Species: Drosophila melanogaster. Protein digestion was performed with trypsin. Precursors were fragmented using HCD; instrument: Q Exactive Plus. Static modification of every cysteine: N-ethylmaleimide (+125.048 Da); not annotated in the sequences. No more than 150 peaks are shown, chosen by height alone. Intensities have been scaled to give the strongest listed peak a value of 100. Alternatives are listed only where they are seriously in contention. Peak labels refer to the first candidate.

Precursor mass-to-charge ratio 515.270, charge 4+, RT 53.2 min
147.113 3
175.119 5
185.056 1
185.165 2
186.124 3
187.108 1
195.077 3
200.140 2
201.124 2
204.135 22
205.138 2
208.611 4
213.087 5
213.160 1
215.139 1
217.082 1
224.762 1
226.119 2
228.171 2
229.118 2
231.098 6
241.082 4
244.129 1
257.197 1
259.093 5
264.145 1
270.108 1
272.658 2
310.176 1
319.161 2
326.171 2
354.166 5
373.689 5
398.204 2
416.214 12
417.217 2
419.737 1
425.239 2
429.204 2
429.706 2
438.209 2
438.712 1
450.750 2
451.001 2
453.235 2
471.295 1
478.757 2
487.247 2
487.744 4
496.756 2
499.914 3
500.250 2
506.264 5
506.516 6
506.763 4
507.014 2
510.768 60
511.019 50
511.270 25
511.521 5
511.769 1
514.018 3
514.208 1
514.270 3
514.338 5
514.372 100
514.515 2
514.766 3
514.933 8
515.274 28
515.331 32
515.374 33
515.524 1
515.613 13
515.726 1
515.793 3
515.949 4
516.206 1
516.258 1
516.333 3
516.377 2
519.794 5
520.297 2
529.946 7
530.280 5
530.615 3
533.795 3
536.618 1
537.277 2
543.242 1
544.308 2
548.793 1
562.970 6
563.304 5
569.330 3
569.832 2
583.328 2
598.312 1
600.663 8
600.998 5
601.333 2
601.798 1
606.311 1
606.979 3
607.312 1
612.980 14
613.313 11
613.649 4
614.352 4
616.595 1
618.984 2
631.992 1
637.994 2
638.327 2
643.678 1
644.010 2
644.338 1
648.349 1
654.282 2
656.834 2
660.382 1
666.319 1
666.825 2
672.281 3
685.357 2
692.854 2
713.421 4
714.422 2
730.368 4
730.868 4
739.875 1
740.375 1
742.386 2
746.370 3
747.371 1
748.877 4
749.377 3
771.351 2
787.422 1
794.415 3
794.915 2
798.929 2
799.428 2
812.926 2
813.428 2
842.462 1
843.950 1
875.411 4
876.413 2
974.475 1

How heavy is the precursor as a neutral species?
2057.051 Da, where the mass equals 4 times (m/z − 1.00728).

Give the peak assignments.
147.113 → y_1+
185.165 → IV-CO internal
186.124 → y_2-H2O+
187.108 → y_2-NH3+
201.124 → EV-CO internal
204.135 → y_2+
205.138 → y_2+ isotope
208.611 → y_4++
213.087 → PD internal
213.160 → IV internal
217.082 → ES internal
228.171 → VK internal
229.118 → EV internal
231.098 → a_2+
241.082 → b_2-H2O+
244.129 → DK internal
257.197 → KK internal
259.093 → b_2+
264.145 → y_5-NH3++
270.108 → PDG internal
272.658 → y_5++
319.161 → y_3+
354.166 → b_3-H2O+
373.689 → y_7++
398.204 → y_4-H2O+
416.214 → y_4+
417.217 → y_4+ isotope
419.737 → b_7-H2O++
429.204 → y_8-H2O++
429.706 → y_8-H2O++ isotope
438.209 → y_8++
438.712 → y_8++ isotope
450.750 → y_16++++
451.001 → y_16++++ isotope
453.235 → b_4-H2O+
487.247 → y_13+++
487.744 → y_9++
510.768 → p-H2O++++
511.019 → p-NH3++++
511.270 → p-NH3++++ isotope
511.521 → p-NH3++++ 2nd isotope
511.769 → p-NH3++++ 3rd isotope
515.274 → p++++
515.524 → p++++ isotope
529.946 → y_14+++
530.280 → y_14+++ isotope
530.615 → y_14+++ 2nd isotope
533.795 → b_9-H2O++
537.277 → y_10++
544.308 → y_5+
562.970 → y_15+++
563.304 → y_15+++ isotope
583.328 → b_10-H2O++
600.663 → y_16+++
600.998 → y_16+++ isotope
601.333 → y_16+++ 2nd isotope
601.798 → y_11++
618.984 → b_16+++
637.994 → b_17+++
638.327 → b_17+++ isotope
643.678 → y_17+++
644.010 → y_17+++ isotope
666.319 → y_12++
666.825 → y_12++ isotope
730.368 → y_13++
730.868 → y_13++ isotope
746.370 → y_7+
747.371 → y_7+ isotope
748.877 → b_13-H2O++
749.377 → b_13-H2O++ isotope
794.415 → y_14++
794.915 → y_14++ isotope
812.926 → b_14-H2O++
813.428 → b_14-H2O++ isotope
843.950 → y_15++
875.411 → y_8+
876.413 → y_8+ isotope
974.475 → y_9+

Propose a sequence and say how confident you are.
{"EEIVKKEEVVESDKPDGK": "99%"}